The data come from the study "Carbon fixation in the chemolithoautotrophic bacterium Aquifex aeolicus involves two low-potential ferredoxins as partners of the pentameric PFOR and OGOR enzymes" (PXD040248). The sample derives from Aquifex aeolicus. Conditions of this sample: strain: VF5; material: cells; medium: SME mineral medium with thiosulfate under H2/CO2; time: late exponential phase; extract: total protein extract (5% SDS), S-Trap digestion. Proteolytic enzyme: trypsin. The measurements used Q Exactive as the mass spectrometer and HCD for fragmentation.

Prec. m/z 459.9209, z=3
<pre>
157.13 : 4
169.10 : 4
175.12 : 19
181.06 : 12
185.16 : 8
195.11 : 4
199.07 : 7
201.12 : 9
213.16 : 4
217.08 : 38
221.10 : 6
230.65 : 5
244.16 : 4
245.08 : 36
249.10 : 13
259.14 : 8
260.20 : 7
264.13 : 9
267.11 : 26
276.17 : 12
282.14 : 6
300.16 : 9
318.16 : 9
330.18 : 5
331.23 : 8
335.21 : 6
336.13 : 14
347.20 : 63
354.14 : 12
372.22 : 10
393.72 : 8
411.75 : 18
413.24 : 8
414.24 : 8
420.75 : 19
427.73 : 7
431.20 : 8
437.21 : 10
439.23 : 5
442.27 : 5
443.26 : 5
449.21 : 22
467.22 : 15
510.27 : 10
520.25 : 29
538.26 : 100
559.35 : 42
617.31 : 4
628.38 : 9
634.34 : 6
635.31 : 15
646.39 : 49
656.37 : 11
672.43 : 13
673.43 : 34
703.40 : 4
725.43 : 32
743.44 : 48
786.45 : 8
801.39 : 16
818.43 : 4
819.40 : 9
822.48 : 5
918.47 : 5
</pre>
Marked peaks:
m/z 169.10: internal AP
m/z 175.12: y1
m/z 185.16: internal VI-CO
m/z 195.11: internal PP
m/z 201.12: internal SI
m/z 213.16: internal VI
m/z 230.65: y4 2+
m/z 249.10: b2-H2O
m/z 259.14: y2-NH3
m/z 264.13: internal PPS-H2O
m/z 267.11: b2
m/z 276.17: y2
m/z 282.14: internal PPS
m/z 318.16: b6 2+
m/z 330.18: y3-NH3
m/z 336.13: b3-H2O
m/z 347.20: y3
m/z 354.14: b3
m/z 372.22: y7 2+
m/z 411.75: y8-H2O 2+
m/z 420.75: y8 2+
m/z 439.23: a4
m/z 443.26: y4-NH3
m/z 449.21: b4-H2O
m/z 467.22: b4
m/z 510.27: a5
m/z 520.25: b5-H2O
m/z 538.26: b5
m/z 559.35: y5
m/z 617.31: b6-H2O
m/z 628.38: y6-H2O
m/z 635.31: b6
m/z 646.39: y6
m/z 725.43: y7-H2O
m/z 743.44: y7
m/z 801.39: b8-H2O
m/z 819.40: b8
m/z 822.48: y8-H2O
m/z 918.47: b9
Peptide call: EHSIAPPSVIATR (99%)
PTMs: none
Molecular formula: C60H100N18O19
Calculated monoisotopic mass: 1376.7412 Da
Mass error: -0.2 ppm
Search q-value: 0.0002
Protein's organism: Aquifex aeolicus
Specificity: one end was not made by the enzyme
Residues the ladder does not order: E1-H2